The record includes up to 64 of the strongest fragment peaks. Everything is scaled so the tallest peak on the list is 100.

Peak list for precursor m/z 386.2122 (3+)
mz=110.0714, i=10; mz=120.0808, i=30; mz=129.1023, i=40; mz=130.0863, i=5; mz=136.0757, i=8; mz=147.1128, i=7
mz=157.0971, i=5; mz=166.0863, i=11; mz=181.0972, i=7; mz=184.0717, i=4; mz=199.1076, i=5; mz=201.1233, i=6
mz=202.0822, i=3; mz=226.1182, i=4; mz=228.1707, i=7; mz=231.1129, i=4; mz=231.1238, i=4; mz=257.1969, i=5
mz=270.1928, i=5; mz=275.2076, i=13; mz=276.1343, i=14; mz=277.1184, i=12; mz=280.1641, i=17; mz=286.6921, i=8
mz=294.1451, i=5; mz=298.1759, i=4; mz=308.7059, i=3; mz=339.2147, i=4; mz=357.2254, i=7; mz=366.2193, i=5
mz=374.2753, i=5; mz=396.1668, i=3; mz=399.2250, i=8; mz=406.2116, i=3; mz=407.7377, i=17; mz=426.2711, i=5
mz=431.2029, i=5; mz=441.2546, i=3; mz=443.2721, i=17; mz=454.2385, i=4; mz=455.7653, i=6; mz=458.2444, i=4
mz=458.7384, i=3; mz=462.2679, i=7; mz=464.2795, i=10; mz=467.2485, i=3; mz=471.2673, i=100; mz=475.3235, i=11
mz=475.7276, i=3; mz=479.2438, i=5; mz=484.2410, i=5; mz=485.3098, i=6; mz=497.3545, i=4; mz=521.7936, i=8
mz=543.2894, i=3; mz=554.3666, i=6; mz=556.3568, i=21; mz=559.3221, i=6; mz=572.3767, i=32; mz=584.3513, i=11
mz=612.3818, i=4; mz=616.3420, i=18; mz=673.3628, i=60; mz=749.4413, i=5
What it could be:
* NDLVRKHQF | near certain, 99%
Precursor mass error: -0.1 ppm | Explained intensity: 21% | Bonds covered: 6 of 8 | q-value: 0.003 | From protein: Disco-interacting protein 2 homolog B (DIP2B, Q9P265) | Location: 982-990 | Organism: Homo sapiens | Residues whose order the peaks leave open: V4-K6
Annotation:
120.08	immonium F
407.74	y6 2+
276.13	y2-H2O
277.12	y2-NH3
166.09	y1
464.28	y7 2+
110.07	immonium H
521.79	y8 2+
399.23	y6-NH3 2+
455.77	y7-NH3 2+
431.20	y3
294.15	y2
202.08	a2
Apparently also in the isolation window: RISNLPTVKK (3+, m/z 385.91): y1 147.11, b2 270.19, y2 275.21, b3 357.23, y3 374.28, b4 471.27, y4 475.32, y5 572.38, b5 584.35

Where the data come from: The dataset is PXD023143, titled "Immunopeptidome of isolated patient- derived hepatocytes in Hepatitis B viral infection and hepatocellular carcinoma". Source species: Homo sapiens. Experimental condition: extract: HLA-I bound peptides (immunoprecipitation). The peptides were measured without protease digestion. Instrument: Orbitrap Fusion Lumos (fragmentation by HCD).